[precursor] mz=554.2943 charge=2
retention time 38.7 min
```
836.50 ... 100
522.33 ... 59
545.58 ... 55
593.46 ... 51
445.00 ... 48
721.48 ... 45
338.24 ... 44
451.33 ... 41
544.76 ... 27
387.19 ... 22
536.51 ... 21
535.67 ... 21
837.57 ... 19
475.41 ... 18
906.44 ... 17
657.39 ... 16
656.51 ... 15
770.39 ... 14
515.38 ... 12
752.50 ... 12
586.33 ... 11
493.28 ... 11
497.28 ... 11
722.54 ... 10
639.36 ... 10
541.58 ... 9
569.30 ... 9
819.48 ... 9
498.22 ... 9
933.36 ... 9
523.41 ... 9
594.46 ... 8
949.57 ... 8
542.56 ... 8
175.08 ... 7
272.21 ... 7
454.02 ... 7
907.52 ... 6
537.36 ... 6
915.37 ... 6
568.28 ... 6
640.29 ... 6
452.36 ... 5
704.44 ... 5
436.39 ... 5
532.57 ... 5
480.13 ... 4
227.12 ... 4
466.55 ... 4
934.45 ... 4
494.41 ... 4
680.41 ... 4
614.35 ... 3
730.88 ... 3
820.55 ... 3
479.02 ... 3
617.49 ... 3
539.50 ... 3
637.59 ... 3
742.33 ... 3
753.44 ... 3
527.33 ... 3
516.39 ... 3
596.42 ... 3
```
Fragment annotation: y1 at 175.08, b3 at 272.21, y2 at 338.24, b4 at 387.19, y3 at 451.33, y3 13C at 452.36, y8^2 at 475.41, b5-H2O at 497.28, b5 at 515.38, b5 13C at 516.39, y4 at 522.33, y4 13C at 523.41, precursor-H2O^2 at 545.58, b6-H2O at 568.28, b6-NH3 at 569.30, b6 at 586.33, y5 at 593.46, y5 13C at 594.46, b7-H2O at 639.36, b7 at 657.39, y6-NH3 at 704.44, y6 at 721.48, y6 13C at 722.54, b8-H2O at 752.50, b8 at 770.39, y7-NH3 at 819.48, y7-NH3 13C at 820.55, y7 at 836.50, y7 13C at 837.57, y8 at 949.57
What it could be:
  TGIDQAALYR	secure, 99%
Molecular formula: C48H78N14O16
Intensity explained: 69%
Precursor neutral mass: 1106.574 Da
Stretches of unproven order: T1-G2

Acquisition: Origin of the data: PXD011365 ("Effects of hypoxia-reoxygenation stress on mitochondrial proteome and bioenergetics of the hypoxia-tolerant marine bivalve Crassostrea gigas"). The sample originates from Magallana gigas. Sample conditions: material: gill mitochondria. The enzyme used for digestion was trypsin. Fragmentation mode: CID. Low-resolution MS/MS; allow 0.5 m/z on fragment masses.